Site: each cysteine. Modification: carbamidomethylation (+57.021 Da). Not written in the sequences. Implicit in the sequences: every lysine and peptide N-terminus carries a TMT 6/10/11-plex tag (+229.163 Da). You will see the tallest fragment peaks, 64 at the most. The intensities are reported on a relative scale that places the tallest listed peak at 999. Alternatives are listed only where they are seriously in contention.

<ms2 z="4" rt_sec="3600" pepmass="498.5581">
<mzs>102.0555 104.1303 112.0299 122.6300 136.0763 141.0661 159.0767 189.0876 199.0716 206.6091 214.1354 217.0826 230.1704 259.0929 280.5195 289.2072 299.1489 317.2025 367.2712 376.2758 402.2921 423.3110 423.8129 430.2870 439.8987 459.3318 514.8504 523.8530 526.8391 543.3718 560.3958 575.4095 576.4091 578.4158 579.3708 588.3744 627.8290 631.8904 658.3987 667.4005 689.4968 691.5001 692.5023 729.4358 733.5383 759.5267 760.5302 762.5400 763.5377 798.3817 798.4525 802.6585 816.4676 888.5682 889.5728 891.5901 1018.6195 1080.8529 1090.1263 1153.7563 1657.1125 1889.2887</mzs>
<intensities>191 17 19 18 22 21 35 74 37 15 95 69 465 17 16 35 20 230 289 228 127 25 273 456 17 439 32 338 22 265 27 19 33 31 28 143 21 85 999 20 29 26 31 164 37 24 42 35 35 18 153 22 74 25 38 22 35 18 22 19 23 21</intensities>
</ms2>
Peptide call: SLLDASEEAIKK
Est. probability: 99%
Formula: C80[13C]12H158N17[15N]3O27 | Theoretical neutral mass: 1990.1919 Da | Measured neutral mass: 1990.203 Da
Matched peaks:
102.0555,imm(E)
141.0661,AS-18 internal
159.0767,AS internal
189.0876,SE-28 internal
199.0716,SE-18 internal
217.0826,SE internal
230.1704,intact tag
259.0929,EE internal
289.2072,a1
317.2025,b1
367.2712,y2^2+
376.2758,y1
402.2921,a2
423.8129,y3^2+
430.2870,b2
459.3318,y4^2+
514.8504,y5-18^2+
523.8530,y5^2+
543.3718,b3
579.3708,y6-18^2+
588.3744,y6^2+
631.8904,y7^2+
658.3987,b4
729.4358,b5
733.5383,y2
798.4525,b6-18
816.4676,b6

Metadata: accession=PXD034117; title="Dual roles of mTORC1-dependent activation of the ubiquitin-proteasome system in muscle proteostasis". The sample analysed here came from Mus musculus. Sample conditions: material: skeletal muscle. Enzymatic digestion was performed using trypsin. Acquired on Q Exactive HF.